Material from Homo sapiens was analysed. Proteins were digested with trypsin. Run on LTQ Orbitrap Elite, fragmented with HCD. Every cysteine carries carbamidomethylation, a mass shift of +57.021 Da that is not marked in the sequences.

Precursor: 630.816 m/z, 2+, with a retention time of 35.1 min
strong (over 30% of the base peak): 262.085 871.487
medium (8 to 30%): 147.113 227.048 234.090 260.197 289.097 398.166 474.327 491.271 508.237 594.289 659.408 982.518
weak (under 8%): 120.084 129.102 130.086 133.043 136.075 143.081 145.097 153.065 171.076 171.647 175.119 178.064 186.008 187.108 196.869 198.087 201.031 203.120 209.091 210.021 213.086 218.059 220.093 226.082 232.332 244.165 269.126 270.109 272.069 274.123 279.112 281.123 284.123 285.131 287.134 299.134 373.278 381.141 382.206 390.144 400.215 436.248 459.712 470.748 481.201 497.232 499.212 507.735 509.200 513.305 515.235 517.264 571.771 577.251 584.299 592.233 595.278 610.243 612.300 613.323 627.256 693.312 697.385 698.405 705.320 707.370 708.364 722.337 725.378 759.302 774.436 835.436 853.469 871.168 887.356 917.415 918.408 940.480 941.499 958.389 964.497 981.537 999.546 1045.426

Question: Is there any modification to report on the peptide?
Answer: No, there is none to report.

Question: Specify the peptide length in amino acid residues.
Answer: Residue count: 11.

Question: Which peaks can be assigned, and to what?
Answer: y1+ +K = 147.11 | y2+ +L = 260.20 | y3+ +L = 373.28 | y4+ +T = 474.33 | y6+ +GQ = 659.41 | y7+ +D = 774.44 | y8+ +P = 871.49 | y8++ = 436.25 | y9+ +Q = 999.55 | b2+ +TC = 262.09 | b3+ +Q = 390.14 | y1-H2O+ = 129.10 | y1-NH3+ = 130.09 | y8-H2O+ = 853.47 | y9-H2O+ = 981.54 | y9-NH3+ = 982.52 | y9-H2O++ = 491.27 | a2+ = 234.09 | PD internal = 213.09 | GQT-H2O internal = 269.13 | PDG internal = 270.11 | GQT internal = 287.13 | CQ internal = 289.10 | QPDG internal = 398.17 | PDGQT internal = 499.21 | PDGQTL internal = 612.30 | imm. C(cam) = 133.04

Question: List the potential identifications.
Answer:
#1 TCQPDGQTLLK (0.99)

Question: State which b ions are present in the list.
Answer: b2 and b3.

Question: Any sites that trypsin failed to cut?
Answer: None.

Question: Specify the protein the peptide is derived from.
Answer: von Willebrand factor (VWF, P04275), residues 1903 to 1913.